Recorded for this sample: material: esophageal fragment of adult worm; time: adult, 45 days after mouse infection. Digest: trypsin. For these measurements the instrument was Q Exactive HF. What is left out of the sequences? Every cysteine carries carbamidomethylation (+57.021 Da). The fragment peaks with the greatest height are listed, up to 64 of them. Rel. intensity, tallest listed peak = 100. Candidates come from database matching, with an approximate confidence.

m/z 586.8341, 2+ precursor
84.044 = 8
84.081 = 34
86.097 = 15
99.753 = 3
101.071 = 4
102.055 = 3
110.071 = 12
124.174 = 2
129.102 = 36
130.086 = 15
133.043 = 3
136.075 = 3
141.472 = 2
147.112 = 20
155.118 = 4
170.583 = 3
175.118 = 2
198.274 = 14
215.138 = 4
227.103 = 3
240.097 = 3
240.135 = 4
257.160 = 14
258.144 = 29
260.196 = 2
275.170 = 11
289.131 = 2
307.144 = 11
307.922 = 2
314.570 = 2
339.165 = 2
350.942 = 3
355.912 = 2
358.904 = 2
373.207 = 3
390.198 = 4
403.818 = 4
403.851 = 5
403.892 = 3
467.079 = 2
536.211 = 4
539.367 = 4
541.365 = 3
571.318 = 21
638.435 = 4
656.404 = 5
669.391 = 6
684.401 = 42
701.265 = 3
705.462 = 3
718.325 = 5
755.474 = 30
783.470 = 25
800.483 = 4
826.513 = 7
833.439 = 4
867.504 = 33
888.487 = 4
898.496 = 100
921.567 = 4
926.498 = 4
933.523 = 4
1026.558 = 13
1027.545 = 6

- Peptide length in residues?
  Its length is 10 residues.

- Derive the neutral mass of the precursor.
  Result 1171.654 Da; calc: (m/z − 1.00728) × 2.

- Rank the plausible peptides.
  #1 RIATELVDQK | 99%

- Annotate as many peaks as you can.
  y1 147.112; y2 275.170; y3 390.198; b5 571.318; b6 684.401; b7 783.470; b8 898.496; b9 1026.558; y1-H2O 129.102; y1-NH3 130.086; y2-H2O 257.160; y2-NH3 258.144; a6 656.404; a7 755.474; imm E-H2O 84.044; imm K-NH3 84.081; imm L/I 86.097; imm Q 101.071; imm E 102.055

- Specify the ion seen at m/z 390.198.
  m/z 390.198 is y3: the last 3 residues (DQK), charge 1+.